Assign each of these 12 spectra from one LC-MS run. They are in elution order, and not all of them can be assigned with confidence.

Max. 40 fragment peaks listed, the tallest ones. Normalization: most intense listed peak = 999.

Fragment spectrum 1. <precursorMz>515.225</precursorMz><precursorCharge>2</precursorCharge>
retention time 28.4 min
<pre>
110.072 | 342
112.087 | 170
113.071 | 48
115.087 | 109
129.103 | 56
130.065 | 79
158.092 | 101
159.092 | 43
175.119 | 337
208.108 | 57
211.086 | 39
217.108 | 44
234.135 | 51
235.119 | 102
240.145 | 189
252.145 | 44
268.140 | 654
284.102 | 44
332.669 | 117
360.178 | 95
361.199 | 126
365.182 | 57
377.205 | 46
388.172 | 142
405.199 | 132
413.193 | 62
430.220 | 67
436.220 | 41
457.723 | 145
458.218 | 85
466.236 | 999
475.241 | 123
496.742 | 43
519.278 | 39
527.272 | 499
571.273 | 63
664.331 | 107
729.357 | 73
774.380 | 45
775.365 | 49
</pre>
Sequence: no peptide assigned

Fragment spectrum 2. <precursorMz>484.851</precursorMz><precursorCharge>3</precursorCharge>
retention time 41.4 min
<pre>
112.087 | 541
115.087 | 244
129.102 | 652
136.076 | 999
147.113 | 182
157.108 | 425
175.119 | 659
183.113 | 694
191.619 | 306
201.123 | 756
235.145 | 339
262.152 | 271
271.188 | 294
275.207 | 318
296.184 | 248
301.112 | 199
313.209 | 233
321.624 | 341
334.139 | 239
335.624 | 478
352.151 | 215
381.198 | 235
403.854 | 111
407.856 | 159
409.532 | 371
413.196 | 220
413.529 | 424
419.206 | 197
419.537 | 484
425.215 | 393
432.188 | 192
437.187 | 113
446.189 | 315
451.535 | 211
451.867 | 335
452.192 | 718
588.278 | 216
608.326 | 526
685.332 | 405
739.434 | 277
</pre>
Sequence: unidentified

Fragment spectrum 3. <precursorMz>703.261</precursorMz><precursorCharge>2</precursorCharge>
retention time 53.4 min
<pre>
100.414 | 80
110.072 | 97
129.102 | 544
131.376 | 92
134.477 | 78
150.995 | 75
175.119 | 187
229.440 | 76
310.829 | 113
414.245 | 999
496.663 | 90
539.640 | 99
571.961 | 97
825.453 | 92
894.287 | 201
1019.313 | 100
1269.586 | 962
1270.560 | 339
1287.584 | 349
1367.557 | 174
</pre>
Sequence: no reliable match

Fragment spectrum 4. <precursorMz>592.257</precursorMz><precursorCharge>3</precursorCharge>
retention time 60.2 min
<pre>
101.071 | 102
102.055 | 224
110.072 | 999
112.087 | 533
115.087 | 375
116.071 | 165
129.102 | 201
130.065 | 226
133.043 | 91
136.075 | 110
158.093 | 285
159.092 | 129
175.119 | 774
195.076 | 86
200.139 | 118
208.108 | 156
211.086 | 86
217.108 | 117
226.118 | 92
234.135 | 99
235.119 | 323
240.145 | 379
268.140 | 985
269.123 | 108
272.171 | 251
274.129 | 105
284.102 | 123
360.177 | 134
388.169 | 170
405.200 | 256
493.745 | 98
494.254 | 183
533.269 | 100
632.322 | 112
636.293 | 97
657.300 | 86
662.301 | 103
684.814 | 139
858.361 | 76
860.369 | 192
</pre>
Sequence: unassigned

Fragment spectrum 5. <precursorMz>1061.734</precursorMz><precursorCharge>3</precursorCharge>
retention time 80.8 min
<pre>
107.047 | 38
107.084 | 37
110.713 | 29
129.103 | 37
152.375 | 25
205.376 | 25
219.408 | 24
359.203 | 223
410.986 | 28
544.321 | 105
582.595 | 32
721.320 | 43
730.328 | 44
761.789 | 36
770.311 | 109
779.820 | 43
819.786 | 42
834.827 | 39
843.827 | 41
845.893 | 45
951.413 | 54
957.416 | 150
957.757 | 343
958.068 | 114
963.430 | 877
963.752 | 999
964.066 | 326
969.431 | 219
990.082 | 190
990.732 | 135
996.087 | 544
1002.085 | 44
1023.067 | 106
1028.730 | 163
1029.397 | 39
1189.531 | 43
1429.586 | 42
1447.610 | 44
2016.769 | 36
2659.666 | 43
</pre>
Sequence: unknown

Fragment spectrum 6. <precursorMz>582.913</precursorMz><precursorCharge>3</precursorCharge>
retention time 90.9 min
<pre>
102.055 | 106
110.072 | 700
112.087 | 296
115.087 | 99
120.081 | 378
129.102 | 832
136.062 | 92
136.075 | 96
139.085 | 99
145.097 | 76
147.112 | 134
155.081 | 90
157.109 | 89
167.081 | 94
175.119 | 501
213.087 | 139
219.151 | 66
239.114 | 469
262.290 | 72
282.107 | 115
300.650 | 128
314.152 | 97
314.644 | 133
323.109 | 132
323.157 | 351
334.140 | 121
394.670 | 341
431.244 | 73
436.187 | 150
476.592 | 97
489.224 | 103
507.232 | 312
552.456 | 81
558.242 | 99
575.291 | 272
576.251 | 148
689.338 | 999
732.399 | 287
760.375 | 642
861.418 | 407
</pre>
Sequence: unknown

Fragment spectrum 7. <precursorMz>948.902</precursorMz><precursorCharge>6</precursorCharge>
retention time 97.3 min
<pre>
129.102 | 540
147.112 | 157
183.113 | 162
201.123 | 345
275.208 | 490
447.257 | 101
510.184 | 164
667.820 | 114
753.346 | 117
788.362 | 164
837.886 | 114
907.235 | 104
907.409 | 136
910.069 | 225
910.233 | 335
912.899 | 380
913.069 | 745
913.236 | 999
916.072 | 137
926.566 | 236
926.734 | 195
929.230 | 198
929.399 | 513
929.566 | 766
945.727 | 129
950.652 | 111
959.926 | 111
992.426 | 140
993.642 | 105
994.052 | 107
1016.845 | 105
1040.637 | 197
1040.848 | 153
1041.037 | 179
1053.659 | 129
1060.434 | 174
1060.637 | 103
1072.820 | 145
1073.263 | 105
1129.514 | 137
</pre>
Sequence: not identified

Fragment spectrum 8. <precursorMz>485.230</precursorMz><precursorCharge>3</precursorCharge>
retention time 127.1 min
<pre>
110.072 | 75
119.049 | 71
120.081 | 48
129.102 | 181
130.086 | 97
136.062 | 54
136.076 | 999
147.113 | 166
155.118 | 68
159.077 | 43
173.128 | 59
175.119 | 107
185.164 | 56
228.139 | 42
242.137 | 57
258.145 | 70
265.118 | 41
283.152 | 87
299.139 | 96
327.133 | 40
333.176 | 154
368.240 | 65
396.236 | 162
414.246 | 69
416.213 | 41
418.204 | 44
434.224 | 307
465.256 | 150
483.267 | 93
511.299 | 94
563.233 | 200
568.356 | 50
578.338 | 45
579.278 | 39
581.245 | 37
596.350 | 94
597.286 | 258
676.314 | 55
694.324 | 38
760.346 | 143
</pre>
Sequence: SGLTGVEM(ox)QTMQR, probability 25% / anything else, probability 75%
Fragment matches:
175.119 y1
434.224 y3
258.145 b3
416.213 b5

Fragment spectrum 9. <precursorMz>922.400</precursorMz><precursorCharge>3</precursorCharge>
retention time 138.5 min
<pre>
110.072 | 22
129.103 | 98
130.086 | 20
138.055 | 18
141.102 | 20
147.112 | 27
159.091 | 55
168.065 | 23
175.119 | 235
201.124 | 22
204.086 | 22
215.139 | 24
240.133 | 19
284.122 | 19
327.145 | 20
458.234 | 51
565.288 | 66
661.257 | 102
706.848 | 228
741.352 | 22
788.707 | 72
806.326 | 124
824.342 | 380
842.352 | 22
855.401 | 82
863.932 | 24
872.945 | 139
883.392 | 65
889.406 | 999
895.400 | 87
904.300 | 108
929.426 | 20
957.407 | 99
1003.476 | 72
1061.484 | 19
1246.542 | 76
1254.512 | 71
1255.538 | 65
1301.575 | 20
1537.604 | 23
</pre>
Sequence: none found

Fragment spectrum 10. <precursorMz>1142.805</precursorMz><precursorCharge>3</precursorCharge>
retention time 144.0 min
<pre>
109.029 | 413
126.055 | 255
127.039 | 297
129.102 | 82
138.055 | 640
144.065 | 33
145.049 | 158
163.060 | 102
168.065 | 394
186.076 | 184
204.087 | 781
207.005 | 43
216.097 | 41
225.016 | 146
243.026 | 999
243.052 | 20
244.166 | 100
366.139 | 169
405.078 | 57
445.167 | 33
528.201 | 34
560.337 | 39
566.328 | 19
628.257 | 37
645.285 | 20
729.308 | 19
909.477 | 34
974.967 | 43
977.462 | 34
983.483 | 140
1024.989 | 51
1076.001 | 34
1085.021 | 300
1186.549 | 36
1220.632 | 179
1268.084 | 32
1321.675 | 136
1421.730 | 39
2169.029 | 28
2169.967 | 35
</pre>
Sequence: no confident match

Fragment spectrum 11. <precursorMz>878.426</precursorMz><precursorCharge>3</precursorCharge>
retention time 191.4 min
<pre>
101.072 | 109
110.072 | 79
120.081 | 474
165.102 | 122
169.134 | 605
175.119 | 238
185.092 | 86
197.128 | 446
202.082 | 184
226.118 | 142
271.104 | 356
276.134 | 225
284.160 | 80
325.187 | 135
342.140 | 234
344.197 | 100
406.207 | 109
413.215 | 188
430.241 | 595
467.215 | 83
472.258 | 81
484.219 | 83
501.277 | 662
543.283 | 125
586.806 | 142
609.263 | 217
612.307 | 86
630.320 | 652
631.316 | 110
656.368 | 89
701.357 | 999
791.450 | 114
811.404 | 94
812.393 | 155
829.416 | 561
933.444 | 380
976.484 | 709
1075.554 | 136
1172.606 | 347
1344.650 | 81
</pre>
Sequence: not identified

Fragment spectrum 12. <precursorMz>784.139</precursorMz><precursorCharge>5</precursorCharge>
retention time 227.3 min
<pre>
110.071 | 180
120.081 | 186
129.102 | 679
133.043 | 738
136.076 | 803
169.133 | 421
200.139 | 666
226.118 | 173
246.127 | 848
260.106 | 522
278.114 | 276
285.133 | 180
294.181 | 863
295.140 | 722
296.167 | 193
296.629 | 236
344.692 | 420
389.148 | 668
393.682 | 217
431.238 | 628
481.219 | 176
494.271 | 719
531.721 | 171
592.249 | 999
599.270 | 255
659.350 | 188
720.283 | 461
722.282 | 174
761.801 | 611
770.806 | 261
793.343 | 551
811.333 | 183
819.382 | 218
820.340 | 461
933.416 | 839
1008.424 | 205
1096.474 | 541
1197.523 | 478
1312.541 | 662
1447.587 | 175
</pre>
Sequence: unknown

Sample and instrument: The sample derives from Homo sapiens. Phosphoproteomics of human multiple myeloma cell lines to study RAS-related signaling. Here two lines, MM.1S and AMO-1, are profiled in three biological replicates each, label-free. Recorded for this sample: health: multiple myeloma; strain: AMO-1; extract: phosphopeptide enrichment (Fe3+-IMAC). Cleavage enzyme: trypsin. Setup: Q Exactive Plus, HCD.